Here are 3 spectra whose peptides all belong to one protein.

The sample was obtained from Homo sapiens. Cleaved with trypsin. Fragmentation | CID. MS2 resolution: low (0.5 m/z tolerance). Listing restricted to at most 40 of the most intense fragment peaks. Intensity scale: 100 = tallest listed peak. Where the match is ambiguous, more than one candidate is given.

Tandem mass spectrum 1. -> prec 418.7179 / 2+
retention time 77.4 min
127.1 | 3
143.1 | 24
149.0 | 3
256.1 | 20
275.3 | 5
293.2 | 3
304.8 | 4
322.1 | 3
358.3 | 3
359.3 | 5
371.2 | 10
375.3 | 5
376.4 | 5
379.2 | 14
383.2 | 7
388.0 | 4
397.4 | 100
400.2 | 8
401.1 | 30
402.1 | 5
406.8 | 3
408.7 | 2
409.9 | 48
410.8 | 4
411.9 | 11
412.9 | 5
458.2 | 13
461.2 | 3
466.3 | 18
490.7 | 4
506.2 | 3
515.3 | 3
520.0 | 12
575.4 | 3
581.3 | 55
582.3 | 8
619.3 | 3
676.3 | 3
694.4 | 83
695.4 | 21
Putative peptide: [+43.0058]-VLDSGFR
Estimated confidence: 0.90
Other candidates: none found
Fragment ions: y2 at 322.1 | y3 at 379.2 | y4 at 466.3 | y5 at 581.3 | y6 at 694.4 | b1 at 143.1 | b2 at 256.1 | b3 at 371.2 | b4 at 458.2 | b5 at 515.3 | y6-H2O at 676.3 | p-H2O^2+ at 409.9 | y5 isotope at 582.3 | y6 isotope at 695.4

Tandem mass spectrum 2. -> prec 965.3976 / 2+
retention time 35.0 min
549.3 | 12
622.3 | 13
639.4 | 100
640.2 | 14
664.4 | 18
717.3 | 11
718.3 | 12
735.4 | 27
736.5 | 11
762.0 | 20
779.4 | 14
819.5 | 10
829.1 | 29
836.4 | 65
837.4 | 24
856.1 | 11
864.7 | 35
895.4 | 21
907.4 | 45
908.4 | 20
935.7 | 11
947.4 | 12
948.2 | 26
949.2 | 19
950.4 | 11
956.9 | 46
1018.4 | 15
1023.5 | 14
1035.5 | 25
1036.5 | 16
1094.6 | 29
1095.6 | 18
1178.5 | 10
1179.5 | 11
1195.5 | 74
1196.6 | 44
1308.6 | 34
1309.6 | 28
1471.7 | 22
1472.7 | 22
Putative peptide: SDAGQYLC[+57.0215]QAGDDSNSNK
Estimated confidence: 0.99
Other candidates: none found
Fragment ions: y5 at 549.3 | y6 at 664.4 | y7 at 779.4 | y8 at 836.4 | y9 at 907.4 | y10 at 1035.5 | y11 at 1195.5 | y12 at 1308.6 | y13 at 1471.7 | y15^2+ at 829.1 | y16^2+ at 864.7 | b6 at 622.3 | b7 at 735.4 | b8 at 895.4 | b9 at 1023.5 | b10 at 1094.6 | y10-NH3 at 1018.4 | y11-NH3 at 1178.5 | b7-NH3 at 718.3 | p-H2O^2+ at 956.9 | y8 isotope at 837.4 | y9 isotope at 908.4 | y10 isotope at 1036.5 | b10 isotope at 1095.6 | y11 isotope at 1196.6 | y12 isotope at 1309.6 | y13 isotope at 1472.7

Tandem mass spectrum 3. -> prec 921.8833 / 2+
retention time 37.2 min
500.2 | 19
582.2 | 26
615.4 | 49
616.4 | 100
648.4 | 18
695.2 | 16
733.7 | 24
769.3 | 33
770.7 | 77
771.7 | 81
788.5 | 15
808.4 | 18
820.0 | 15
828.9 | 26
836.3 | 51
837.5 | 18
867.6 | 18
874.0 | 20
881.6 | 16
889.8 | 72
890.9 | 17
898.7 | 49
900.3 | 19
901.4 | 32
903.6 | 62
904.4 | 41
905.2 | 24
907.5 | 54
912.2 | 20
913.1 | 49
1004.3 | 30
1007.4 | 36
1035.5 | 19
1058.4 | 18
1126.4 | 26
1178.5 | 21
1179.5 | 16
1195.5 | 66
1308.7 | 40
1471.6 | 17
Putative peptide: DAGQYLC[+57.0215]QAGDDSNSNK
Estimated confidence: 0.99
Other candidates: none found
Fragment ions: y8 at 836.3 | y9 at 907.5 | y10 at 1035.5 | y11 at 1195.5 | y12 at 1308.7 | y13 at 1471.6 | y15^2+ at 828.9 | b6 at 648.4 | b7 at 808.4 | b9 at 1007.4 | y11-NH3 at 1178.5 | y15-H2O^2+ at 820.0 | p-H2O^2+ at 913.1

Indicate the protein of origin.
Polymeric immunoglobulin receptor (PIGR, P01833).

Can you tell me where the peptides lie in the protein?
SDAGQYLCQAGDDSNSNK (213-230), DAGQYLCQAGDDSNSNK (214-230), VLDSGFR (586-592).

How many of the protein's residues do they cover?
Coverage by residue: 25 of 764 (3%).